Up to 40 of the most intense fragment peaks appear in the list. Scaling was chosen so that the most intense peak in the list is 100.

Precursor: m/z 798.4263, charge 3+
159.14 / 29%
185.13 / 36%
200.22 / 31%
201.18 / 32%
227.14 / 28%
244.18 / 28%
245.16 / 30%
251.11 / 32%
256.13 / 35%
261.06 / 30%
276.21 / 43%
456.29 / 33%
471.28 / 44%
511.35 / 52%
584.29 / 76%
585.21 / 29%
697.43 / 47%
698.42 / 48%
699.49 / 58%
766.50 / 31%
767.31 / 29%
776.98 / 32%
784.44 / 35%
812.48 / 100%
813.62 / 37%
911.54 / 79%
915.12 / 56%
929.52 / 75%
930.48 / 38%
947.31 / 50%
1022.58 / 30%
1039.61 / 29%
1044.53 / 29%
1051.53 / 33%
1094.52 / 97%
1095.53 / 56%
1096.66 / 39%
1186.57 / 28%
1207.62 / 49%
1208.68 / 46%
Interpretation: DAFHIISYFLFQVLDQSLTK(+8)
P(correct): 0.99
Calculated mass: 2392.2558 Da | Mass error: +0.5 ppm | Explained intensity: 54% | Protein match: HAUS augmin-like complex subunit 6 (HAUS6, Q7Z4H7) | Species: Homo sapiens | Precursor neutral mass: 2392.257 Da | Residues whose order the peaks leave open: D1-H4, Y8-F9, D15-Q16, T19-K20
Interpreted peaks: 159.14 (a2); 185.13 (y3^2); 227.14 (b4-H2O^2); 256.13 (y2); 456.29 (y4); 471.28 (b4); 584.29 (b5 or y5); 697.43 (b6); 699.49 (y6); 784.44 (b7); 812.48 (y7); 813.62 (y7+i); 911.54 (y8); 1039.61 (y9); 1094.52 (b9); 1095.53 (b9+i); 1186.57 (y10); 1207.62 (b10); 1208.68 (b10+i)

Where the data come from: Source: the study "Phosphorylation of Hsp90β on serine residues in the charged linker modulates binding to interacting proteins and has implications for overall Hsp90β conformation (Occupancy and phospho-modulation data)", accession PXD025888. Taxonomy: Homo sapiens. Mass spectrometer: Orbitrap Fusion. Fragment masses are of low resolution, good to about 0.5 m/z.